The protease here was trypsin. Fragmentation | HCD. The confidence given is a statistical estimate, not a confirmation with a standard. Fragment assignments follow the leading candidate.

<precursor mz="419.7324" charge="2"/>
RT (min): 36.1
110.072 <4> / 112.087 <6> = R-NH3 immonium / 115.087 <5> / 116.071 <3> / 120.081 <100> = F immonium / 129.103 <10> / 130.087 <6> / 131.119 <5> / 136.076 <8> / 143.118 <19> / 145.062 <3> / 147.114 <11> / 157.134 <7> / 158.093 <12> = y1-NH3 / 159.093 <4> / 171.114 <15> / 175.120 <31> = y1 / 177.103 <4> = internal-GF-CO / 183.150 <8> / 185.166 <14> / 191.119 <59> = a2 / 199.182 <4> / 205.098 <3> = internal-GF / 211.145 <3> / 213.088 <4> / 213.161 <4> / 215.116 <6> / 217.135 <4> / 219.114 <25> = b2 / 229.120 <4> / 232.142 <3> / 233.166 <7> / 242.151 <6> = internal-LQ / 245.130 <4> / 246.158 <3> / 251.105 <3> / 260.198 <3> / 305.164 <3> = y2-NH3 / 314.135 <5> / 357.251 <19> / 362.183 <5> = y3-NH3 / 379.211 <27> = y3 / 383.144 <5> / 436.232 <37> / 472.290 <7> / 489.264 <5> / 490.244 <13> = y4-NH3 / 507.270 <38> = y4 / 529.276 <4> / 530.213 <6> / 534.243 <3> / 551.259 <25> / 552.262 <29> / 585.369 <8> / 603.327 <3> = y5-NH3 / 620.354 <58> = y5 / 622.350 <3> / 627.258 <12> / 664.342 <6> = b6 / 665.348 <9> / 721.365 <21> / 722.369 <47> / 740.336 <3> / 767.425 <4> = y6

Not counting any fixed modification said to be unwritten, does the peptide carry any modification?
No modification to report.

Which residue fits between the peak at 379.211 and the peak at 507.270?
Gap of 128.059 observed, consistent with residue mass 128.059 for glutamine (Q).

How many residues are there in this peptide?
Number of residues: 7.

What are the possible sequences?
AFLQGFR - 0.99

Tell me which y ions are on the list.
y1, y3, y4, y5 and y6.